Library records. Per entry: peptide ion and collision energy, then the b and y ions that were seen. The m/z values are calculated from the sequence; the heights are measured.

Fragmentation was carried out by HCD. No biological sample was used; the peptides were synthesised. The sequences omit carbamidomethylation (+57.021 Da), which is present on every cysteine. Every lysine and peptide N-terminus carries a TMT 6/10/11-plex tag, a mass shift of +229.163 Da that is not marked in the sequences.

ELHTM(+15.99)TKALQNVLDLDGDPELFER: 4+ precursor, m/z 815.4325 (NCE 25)
614.350;1000 = b12^3,
690.387;952 = b14^3,
790.409;857 = y6,
1077.485;571 = y9,
652.045;476 = b13^3,
766.424;476 = b16^3,
962.458;428 = y8,
581.327;381 = b11^3,
823.773;381 = b18^3,
1305.596;333 = y11,
395.708;286 = y6^2,
728.082;190 = b15^3,
921.021;190 = b12^2,
1190.569;190 = y10,
1418.680;190 = y12,
1035.077;143 = b14^2,
1235.157;143 = b18^2,
451.230;95 = y3,
543.313;95 = b10^3,
750.436;95 = b9^2,
767.748;95 = y18^3,
785.431;95 = b17^3,
814.466;95 = b10^2,
871.487;95 = b11^2,
905.436;95 = y7,
977.563;95 = b13^2,
304.162;48 = y2,
500.627;48 = b9^3,
564.314;48 = y4,
595.788;48 = y10^2,
609.356;48 = b3

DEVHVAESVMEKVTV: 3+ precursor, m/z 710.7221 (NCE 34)
355.687;1000 = b4^2,
573.308;450 = b3,
110.071;290 = H immonium,
405.221;290 = b5^2,
440.740;270 = b6^2,
505.261;230 = b7^2,
548.777;170 = b8^2,
935.543;150 = y6,
474.240;130 = b2,
804.503;110 = y5,
345.197;80 = b1,
675.460;80 = y4,
809.435;50 = b5,
1121.644;50 = y8,
1034.612;40 = y7,
1321.724;40 = y10,
880.473;30 = b6,
1250.686;30 = y9,
219.134;20 = y2,
598.311;20 = b9^2,
728.353;10 = b11^2

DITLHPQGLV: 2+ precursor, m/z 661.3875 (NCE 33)
672.413;1000 = b4,
809.472;920 = b5,
513.303;840 = y5,
546.306;730 = b8^2,
517.795;490 = b7^2,
405.240;470 = b5^2,
602.848;460 = b9^2,
559.329;310 = b3,
458.281;100 = b2,
345.197;70 = b1,
453.766;70 = b6^2,
416.250;50 = y4,
650.362;40 = y6,
231.170;10 = y2,
763.446;10 = y7,
977.578;10 = y9

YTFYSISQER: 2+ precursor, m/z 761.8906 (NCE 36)
891.445;1000 = b5,
1130.548;790 = y9,
175.119;740 = y1,
804.413;600 = b4,
641.350;560 = b3,
393.234;530 = b1,
1029.500;430 = y8,
494.281;420 = b2,
882.432;340 = y7,
719.368;280 = y6,
1348.662;250 = b9,
1004.529;210 = b6,
1091.561;210 = b7,
519.252;180 = y4,
632.336;120 = y5,
304.162;90 = y2,
432.220;80 = y3,
1219.620;50 = b8

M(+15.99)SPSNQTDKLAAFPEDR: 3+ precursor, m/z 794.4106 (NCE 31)
638.367;1000 = y9^2,
175.119;778 = y1,
290.146;667 = y2,
959.497;444 = y15^2,
1104.056;444 = b16^2,
1046.543;333 = b15^2,
516.241;222 = y4,
824.442;222 = b11^2,
859.961;222 = b12^2,
933.495;222 = b13^2,
1003.013;222 = y16^2,
1106.499;222 = b8,
734.347;111 = y6,
788.924;111 = b10^2,
805.384;111 = y7

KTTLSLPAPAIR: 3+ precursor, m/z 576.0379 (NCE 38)
624.383;1000 = y6,
495.323;990 = b5^2,
551.865;640 = b6^2,
635.910;450 = b8^2,
175.119;420 = y1,
395.265;390 = b3^2,
451.807;350 = b4^2,
456.293;280 = y4,
824.499;270 = y8,
344.742;110 = b2^2,
527.330;100 = y5,
719.955;100 = b10^2,
737.467;100 = y7,
937.583;100 = y9,
294.218;90 = b1^2,
989.640;90 = b5,
1139.678;90 = y11,
312.695;80 = y6^2,
600.392;80 = b7^2,
1102.724;80 = b6,
1038.631;70 = y10,
228.650;50 = y4^2,
902.608;50 = b4,
288.203;40 = y2,
587.428;40 = b1,
776.497;30 = b11^2,
789.523;30 = b3,
1270.813;30 = b8,
684.437;20 = b9^2,
688.476;20 = b2

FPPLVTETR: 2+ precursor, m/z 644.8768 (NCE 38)
377.239;1000 = b1,
912.515;950 = y8,
276.167;620 = y2,
456.761;260 = y8^2,
175.119;200 = y1,
815.462;190 = y7,
684.428;170 = b4,
783.497;110 = b5,
1013.587;90 = b7,
474.291;80 = b2,
605.325;70 = y5,
408.235;60 = y7^2,
506.257;50 = y4,
718.409;50 = y6,
884.544;40 = b6,
1114.635;30 = b8,
405.209;20 = y3

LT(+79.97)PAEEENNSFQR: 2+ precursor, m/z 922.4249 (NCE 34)
1320.582;1000 = y11,
343.254;260 = b1,
175.119;120 = y1,
524.268;100 = b2,
894.406;90 = y7,
765.364;80 = y6,
1023.449;80 = y8,
651.321;50 = y5,
1152.492;40 = y9,
821.401;30 = b5,
1223.529;30 = y10,
303.178;20 = y2,
450.246;20 = y3,
537.278;20 = y4,
692.358;20 = b4

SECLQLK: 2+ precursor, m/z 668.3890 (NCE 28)
376.276;1000 = y1,
446.245;480 = b2,
489.360;450 = y2,
617.418;410 = y3,
847.418;360 = b5,
317.202;320 = b1,
960.502;310 = b6,
719.360;300 = b4,
890.533;290 = y5,
606.275;240 = b3,
730.502;180 = y4,
1019.576;130 = y6

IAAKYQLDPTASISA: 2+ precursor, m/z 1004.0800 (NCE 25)
681.413;1000 = b8^2,
916.040;630 = b13^2,
859.498;530 = b12^2,
959.556;430 = b14^2,
815.982;360 = b11^2,
646.341;220 = y7,
1361.819;210 = b8,
780.464;130 = b10^2,
1246.792;70 = b7,
343.254;60 = b1,
623.900;60 = b7^2,
761.368;40 = y8,
1133.708;40 = b6,
414.291;30 = b2,
485.328;30 = b3,
842.586;30 = b4,
177.087;20 = y2,
729.940;20 = b9^2,
874.452;20 = y9

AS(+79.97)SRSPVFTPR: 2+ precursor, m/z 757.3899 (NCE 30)
272.172;1000 = y2,
716.409;590 = y6,
523.791;470 = y9^2,
175.119;460 = y1,
803.441;400 = y7,
301.207;370 = b1,
1046.574;220 = y9,
373.219;170 = y3,
711.339;170 = b4,
520.288;110 = y4,
670.334;90 = b10^2

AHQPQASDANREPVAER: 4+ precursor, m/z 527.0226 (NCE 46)
301.207;1000 = b1,
438.266;810 = b2,
175.119;580 = y1,
571.320;320 = y5,
219.637;200 = b2^2,
283.666;200 = b3^2,
521.275;190 = y9^2,
566.325;170 = b3,
375.199;90 = y3,
332.192;70 = b4^2,
700.362;60 = y6,
304.162;50 = y2,
657.823;50 = y12^2,
474.267;40 = y4,
622.305;30 = y11^2,
286.159;20 = y7^3,
396.222;20 = b5^2,
578.789;20 = y10^2,
721.853;20 = y13^2,
770.379;20 = y14^2,
428.735;10 = y7^2,
485.757;10 = y8^2